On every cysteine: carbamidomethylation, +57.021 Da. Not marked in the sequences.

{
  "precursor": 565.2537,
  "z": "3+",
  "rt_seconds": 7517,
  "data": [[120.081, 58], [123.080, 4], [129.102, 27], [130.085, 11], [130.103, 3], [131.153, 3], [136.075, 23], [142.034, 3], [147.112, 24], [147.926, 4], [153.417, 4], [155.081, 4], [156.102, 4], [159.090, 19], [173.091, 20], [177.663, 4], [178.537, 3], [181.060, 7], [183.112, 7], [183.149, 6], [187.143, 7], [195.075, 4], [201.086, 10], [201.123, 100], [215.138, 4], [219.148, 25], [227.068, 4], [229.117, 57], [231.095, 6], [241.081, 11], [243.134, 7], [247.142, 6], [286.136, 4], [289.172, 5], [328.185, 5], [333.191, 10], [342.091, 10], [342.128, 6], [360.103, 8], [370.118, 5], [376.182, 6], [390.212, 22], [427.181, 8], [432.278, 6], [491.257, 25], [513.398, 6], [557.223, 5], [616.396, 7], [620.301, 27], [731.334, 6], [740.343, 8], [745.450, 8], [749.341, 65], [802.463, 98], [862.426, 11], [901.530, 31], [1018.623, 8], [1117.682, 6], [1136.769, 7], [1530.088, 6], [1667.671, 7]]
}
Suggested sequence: EDDLEETLEETGWK
Probability correct: 99%
Alternative assignments: none in contention
Modifications: none | Molecular formula: C72H108N16O31 | Monoisotopic mass: 1692.7366 Da | Share of listed intensity explained: 30% | Cleavages seen: 8 of 13 | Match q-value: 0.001 | Protein match: Transmembrane 9 superfamily member (MEDL_4754, A0A8S3Q2D0)
Assigned peaks:
- 129.10: y1-H2O
- 130.09: y1-NH3
- 147.11: y1
- 159.09: immonium W
- 227.07: b2-H2O
- 333.19: y2
- 342.09: b3-H2O
- 360.10: b3
- 390.21: y3
- 491.26: y4
- 620.30: y5
- 731.33: y6-H2O
- 749.34: y6
- 862.43: y7

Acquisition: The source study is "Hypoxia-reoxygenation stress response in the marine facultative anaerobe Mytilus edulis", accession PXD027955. Biological source: Mytilus edulis. Sample details: material: digestive gland mitochondria; extract: phosphoprotein enrichment; treatment: hypoxia-reoxygenation (10 min anoxia, 15 min reoxygenation). The protein sample was treated with trypsin for digestion. Source instrument: Q Exactive.